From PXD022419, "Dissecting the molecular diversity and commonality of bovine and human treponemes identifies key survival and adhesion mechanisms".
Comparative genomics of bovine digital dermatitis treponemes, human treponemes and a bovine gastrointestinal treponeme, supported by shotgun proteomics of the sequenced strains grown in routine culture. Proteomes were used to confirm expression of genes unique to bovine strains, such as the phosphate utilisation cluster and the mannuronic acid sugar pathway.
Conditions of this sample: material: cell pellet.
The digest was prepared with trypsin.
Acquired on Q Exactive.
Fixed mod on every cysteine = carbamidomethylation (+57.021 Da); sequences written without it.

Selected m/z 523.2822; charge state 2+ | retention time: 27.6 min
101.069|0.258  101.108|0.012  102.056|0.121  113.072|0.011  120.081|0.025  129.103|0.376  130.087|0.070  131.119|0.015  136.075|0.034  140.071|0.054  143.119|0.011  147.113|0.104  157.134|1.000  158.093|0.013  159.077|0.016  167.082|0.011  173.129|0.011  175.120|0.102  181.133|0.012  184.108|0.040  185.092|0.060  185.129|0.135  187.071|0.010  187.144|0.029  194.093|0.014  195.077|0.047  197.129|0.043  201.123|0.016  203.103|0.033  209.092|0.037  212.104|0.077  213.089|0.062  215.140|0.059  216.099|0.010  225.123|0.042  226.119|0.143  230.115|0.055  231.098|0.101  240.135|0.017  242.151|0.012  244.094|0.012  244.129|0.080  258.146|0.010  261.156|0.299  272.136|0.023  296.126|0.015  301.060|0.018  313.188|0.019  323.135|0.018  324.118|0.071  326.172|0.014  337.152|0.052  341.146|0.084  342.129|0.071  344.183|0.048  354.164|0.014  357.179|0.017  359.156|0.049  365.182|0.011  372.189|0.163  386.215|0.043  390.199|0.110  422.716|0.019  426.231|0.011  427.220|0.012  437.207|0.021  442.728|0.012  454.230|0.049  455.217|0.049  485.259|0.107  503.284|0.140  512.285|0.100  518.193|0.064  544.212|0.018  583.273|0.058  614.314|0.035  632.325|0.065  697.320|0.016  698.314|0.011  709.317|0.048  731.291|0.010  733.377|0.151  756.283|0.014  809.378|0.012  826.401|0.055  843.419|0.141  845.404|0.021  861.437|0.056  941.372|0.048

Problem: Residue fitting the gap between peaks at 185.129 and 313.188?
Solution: Between the peaks lies a gap of 128.059, matching glutamine (Q), for which the residue mass is 128.059.

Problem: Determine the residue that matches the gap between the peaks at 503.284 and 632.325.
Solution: The gap equals 129.041 and corresponds to glutamate (E), which has a residue mass of 129.043.

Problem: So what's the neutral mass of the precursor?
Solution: 1044.550 Da, found by subtracting 1.00728 from the m/z and multiplying the difference by 2.

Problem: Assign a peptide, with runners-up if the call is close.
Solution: AIQTELENK
Probability correct: 99%

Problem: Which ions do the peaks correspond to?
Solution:
  101.11 Imm-K
  102.06 Imm-E
  129.10 y1-H2O
  130.09 y1-NH3
  147.11 y1
  157.13 a2
  185.13 b2
  203.10 internal-TE-CO
  212.10 internal-QT-H2O
  213.09 internal-TE-H2O
  216.10 internal-EN-CO
  230.12 internal-QT
  231.10 internal-TE
  242.15 internal-IQ
  244.09 internal-EN
  244.13 y2-NH3
  261.16 y2
  313.19 b3
  326.17 internal-TEL-H2O
  341.15 internal-QTE-H2O
  344.18 internal-TEL
  357.18 internal-LEN
  359.16 internal-QTE
  372.19 y3-H2O
  390.20 y3
  503.28 y4
  614.31 y5-H2O
  632.33 y5
  733.38 y6
  843.42 y7-H2O
  861.44 y7

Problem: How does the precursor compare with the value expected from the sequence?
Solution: The m/z should be 523.2798 in theory, so the error is +4.5 ppm.